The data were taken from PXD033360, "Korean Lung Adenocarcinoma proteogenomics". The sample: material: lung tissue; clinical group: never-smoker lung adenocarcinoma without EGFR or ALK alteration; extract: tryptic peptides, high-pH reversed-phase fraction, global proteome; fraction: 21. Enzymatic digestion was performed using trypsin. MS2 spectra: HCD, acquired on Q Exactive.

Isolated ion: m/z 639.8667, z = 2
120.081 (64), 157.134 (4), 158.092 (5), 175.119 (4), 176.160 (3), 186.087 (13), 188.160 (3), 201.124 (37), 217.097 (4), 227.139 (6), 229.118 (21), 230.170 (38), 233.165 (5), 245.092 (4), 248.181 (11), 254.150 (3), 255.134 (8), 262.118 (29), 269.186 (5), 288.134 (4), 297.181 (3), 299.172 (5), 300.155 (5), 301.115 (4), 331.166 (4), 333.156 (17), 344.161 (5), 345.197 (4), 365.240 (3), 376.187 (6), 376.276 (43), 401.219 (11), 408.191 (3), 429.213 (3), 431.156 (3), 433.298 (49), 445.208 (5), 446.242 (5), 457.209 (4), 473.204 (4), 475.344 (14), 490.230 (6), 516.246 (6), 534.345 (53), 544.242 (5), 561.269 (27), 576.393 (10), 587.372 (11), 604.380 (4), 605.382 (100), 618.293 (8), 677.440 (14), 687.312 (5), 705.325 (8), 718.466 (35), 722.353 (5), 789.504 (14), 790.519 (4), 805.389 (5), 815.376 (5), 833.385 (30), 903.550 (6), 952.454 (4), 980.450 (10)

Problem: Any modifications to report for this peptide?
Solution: Yes. Present: a TMT 6/10/11-plex tag on K10.

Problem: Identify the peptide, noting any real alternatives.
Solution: DLFNAIATGK(tmt) [99%]

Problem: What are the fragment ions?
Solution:
m/z 605.382: y4
m/z 120.081: imm(F)
m/z 534.345: y3
m/z 433.298: y2
m/z 376.276: y1
m/z 230.170: intact tag
m/z 201.124: a2
m/z 718.466: y5
m/z 262.118: internal-FN
m/z 561.269: b5
m/z 229.118: b2
m/z 333.156: internal-FNA
m/z 789.504: y6
m/z 186.087: internal-NA
m/z 587.372: y4-18
m/z 490.230: b4
m/z 376.187: b3
m/z 903.550: y7
m/z 299.172: internal-NAI
m/z 544.242: b5-17
m/z 446.242: internal-LFNA
m/z 158.092: internal-NA-28
m/z 473.204: b4-17

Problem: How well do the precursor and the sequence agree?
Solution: The computed m/z is 639.8664; the error is therefore +0.5 ppm.